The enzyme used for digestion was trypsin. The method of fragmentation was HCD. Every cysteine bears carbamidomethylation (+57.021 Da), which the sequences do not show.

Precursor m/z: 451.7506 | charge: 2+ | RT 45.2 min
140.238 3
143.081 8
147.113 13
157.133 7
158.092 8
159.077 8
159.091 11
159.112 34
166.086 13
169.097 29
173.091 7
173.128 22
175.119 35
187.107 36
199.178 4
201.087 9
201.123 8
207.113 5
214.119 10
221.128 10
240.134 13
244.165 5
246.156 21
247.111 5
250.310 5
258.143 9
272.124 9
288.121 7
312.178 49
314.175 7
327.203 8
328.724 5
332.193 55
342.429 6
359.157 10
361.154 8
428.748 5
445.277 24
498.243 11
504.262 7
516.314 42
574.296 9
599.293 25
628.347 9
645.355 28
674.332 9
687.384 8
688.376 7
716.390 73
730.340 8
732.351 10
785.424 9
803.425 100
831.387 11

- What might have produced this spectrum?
  VSAEALGQK (confidence 0.99)

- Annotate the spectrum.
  {"y1": 147.113, "y3": 332.193, "y4": 445.277, "y5": 516.314, "y6": 645.355, "y7": 716.390, "y8": 803.425, "b2": 187.107, "b3": 258.143, "y6-H2O^2+": 314.175, "b2-H2O": 169.097, "b3-H2O": 240.134, "a2": 159.112, "SA internal": 159.077, "AE-CO internal": 173.091, "AE internal": 201.087, "AEA internal": 272.124, "SAE internal": 288.121, "SAEA internal": 359.157}